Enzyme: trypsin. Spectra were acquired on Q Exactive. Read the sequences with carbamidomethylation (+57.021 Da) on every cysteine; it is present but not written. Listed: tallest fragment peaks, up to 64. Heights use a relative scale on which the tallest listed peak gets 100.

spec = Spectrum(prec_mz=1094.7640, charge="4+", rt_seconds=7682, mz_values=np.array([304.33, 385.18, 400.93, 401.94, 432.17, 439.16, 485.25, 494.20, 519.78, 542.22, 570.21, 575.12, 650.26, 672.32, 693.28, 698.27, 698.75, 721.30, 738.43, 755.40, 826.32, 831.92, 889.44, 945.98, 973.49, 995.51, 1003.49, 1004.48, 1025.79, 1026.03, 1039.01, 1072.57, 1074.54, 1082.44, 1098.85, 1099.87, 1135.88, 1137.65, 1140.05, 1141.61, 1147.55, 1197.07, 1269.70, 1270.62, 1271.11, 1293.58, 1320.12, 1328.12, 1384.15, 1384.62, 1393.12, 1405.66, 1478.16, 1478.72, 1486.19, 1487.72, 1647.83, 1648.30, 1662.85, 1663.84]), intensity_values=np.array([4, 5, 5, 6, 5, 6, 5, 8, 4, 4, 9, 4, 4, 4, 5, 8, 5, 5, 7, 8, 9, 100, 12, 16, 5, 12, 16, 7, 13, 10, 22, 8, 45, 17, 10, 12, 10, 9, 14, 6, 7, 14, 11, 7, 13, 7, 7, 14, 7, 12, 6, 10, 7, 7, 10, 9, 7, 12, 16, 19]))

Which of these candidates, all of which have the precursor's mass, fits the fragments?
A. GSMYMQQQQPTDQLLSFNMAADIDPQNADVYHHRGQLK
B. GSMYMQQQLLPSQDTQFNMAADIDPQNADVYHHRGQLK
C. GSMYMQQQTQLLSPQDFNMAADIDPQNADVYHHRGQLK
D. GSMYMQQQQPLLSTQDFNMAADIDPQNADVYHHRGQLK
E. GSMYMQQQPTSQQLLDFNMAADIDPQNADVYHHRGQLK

D, that is, GSMYMQQQQPLLSTQDFNMAADIDPQNADVYHHRGQLK. Per candidate, the matched b and y ions number 20 for A, 17 for B, 18 for C, 23 for D and 18 for E.

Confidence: firm
Interpreted peaks:
738.43 → y6
519.78 → y8++
1137.65 → y9
1662.85 → y14
831.92 → y14++
889.44 → y15++
945.98 → y16++
1003.49 → y17++
1039.01 → y18++
1074.54 → y19++
1140.05 → y20++
1197.07 → y21++
1270.62 → y22++
1328.12 → y23++
1486.19 → y26++
1647.83 → y29++
1098.85 → y29+++
439.16 → b4
570.21 → b5
698.27 → b6
826.32 → b7
1082.44 → b9
1405.66 → b12
385.18 → internal QQQ
1271.11 → y22++ iso1